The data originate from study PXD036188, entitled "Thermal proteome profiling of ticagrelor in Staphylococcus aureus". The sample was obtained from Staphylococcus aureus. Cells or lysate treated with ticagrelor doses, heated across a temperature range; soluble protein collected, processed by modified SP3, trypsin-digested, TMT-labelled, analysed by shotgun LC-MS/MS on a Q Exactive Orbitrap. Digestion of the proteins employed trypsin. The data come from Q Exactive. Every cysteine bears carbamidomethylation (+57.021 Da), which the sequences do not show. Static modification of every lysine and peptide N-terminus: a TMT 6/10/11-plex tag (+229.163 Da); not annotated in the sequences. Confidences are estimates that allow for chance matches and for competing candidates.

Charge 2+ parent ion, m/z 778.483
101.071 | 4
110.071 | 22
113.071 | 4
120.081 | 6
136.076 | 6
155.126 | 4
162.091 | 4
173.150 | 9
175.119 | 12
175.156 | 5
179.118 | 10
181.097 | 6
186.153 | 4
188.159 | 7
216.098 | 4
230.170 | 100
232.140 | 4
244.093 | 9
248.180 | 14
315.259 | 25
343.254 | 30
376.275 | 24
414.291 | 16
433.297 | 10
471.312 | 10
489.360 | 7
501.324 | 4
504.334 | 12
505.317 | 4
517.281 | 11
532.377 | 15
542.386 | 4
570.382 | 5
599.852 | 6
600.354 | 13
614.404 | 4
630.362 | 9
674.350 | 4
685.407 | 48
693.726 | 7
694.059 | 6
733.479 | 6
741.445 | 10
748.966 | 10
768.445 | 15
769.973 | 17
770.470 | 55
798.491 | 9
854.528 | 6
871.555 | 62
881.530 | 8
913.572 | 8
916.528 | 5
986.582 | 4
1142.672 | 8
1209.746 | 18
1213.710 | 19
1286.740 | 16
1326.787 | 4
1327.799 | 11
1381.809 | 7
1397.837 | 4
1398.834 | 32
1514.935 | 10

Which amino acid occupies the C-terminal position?
K (lysine).

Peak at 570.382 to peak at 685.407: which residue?
Difference 115.025, in line with aspartate (D) (residue mass 115.027).

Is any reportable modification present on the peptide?
None to report.

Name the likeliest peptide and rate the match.
#1 IAGVDIPREK [99%]

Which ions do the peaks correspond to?
230.170: cleaved tag
315.259: a1
343.254: b1
376.275: y1
414.291: b2
471.312: b3
505.317: y2
542.386: a4
570.382: b4
685.407: b5
741.445: y4-NH3
769.973: parent-NH3 2+
798.491: b6
854.528: y5-NH3
871.555: y5
986.582: y6
1142.672: y8
1213.710: y9

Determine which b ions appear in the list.
b1, b2, b3, b4, b5 and b6.

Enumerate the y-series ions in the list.
y1, y2, y5, y6, y8 and y9.